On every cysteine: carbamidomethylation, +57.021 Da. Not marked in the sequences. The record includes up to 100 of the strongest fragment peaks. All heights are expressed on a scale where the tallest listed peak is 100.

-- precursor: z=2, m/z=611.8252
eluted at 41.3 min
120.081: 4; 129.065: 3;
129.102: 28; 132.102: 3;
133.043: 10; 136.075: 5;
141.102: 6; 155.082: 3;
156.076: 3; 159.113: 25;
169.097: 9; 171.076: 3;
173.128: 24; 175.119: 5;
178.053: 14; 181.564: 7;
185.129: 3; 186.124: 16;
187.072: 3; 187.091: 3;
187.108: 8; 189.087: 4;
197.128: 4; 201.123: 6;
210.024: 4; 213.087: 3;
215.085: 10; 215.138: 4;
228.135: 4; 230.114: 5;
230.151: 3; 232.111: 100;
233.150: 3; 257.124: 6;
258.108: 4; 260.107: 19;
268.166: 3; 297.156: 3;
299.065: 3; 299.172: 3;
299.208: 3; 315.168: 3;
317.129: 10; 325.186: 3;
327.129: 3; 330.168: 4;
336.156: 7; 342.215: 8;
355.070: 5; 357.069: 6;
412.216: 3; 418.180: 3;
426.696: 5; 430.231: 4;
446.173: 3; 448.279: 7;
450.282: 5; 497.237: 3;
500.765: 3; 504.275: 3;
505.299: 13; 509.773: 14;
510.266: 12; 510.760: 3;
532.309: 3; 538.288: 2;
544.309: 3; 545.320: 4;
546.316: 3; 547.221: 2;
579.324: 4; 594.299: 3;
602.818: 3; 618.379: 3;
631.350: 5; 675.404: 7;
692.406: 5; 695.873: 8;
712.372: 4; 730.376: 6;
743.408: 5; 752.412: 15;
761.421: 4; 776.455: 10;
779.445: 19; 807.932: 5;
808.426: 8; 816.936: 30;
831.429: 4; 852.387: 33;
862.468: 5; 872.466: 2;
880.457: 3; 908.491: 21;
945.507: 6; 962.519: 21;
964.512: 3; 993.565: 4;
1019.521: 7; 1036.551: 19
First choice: SVQESLERKF
Confidence: secure
Mods: none
Elemental formula: C53H87N15O18
Theoretical neutral mass: 1221.6354 Da
Intensity explained: 21%
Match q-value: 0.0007
Neutral mass: 1221.636 Da
Interpreted peaks: 450.282: y3+ | 579.324: y4+ | 692.406: y5+ | 779.445: y6+ | 908.491: y7+ | 1036.551: y8+ | 187.108: b2+ | 315.168: b3+ | 761.421: y6-H2O+ | 1019.521: y8-NH3+ | 509.773: y8-H2O++ | 510.266: y8-NH3++ | 169.097: b2-H2O+ | 297.156: b3-H2O+ | 159.113: a2+ | 602.818: parent-H2O++ | 330.168: internal ESL | 120.081: imm F
Further peaks fit a co-eluting peptide: CVGETGLGKSTL/2 at m/z 611.31, with 132.102: y1+ | 233.150: y2+ | 260.107: b2+ | 317.129: b3+ | 446.173: b4+ | 448.279: y4+ | 505.299: y5+ | 547.221: b5+ | 675.404: y7+ | 776.455: y8+ | 962.519: y10+

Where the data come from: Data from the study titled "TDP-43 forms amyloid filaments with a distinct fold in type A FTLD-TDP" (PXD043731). Species sampled: Homo sapiens. The digesting enzyme was chymotrypsin. Spectra were recorded on Orbitrap Eclipse using HCD fragmentation.